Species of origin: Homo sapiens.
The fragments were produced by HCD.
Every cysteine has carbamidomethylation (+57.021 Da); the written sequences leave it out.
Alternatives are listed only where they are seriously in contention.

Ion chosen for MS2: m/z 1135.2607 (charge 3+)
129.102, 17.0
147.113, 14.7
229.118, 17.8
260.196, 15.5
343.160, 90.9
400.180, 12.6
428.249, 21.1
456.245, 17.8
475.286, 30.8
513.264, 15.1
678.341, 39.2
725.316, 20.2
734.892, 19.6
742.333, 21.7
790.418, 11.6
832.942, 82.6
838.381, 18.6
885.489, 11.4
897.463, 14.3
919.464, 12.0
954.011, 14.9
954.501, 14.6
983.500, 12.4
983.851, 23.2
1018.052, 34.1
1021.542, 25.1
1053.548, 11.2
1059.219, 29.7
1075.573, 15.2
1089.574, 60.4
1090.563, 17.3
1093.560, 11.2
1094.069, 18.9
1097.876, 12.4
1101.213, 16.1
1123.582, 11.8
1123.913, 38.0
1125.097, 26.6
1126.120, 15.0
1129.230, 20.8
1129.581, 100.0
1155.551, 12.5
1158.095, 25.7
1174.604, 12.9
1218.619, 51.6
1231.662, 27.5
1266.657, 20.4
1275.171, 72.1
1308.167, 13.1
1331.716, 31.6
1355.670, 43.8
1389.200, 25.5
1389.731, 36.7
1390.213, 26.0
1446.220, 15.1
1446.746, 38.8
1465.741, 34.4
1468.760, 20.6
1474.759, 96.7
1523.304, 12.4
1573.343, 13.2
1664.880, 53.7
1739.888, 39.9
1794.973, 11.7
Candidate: LDNLGNDLSNVVDKLEPVLHEGLETVDNTLK [very strong]
Mods: none | Molecular formula: C147H243N39O53 | Mass error: +2.5 ppm | Intensity explained: 75% | Bonds covered: 22 of 30 | From protein: BPI fold-containing family A member 2 (BPIFA2, Q96DR5) | Residues: 22-52 | Precursor neutral mass: 3402.760 Da
Annotated peaks:
ion	m/z
y1	147.113
y2	260.196
y4	475.286
y7	790.418
y8	919.464
y10	1089.574
y11	1218.619
y12	1355.670
y12(2+)	678.341
y13	1468.760
y13(2+)	734.892
y15	1664.880
y15(2+)	832.942
y16(2+)	897.463
y17(2+)	954.011
y18(2+)	1018.052
y19(2+)	1075.573
y20(2+)	1125.097
y22(2+)	1231.662
y23(2+)	1275.171
y24(2+)	1331.716
y27(2+)	1474.759
y29(3+)	1059.219
b2	229.118
b3	343.160
b4	456.245
b5	513.264
b7	742.333
b11	1155.551
b16	1739.888
b20(2+)	1093.560
b21(2+)	1158.095
y1-18	129.102
y23-17(2+)	1266.657
y27-18(2+)	1465.741
b7-17	725.316
b8-17	838.381
a4	428.249
parent-17(3+)	1129.581
internal DNLG	400.180
b20(2+)+i	1094.069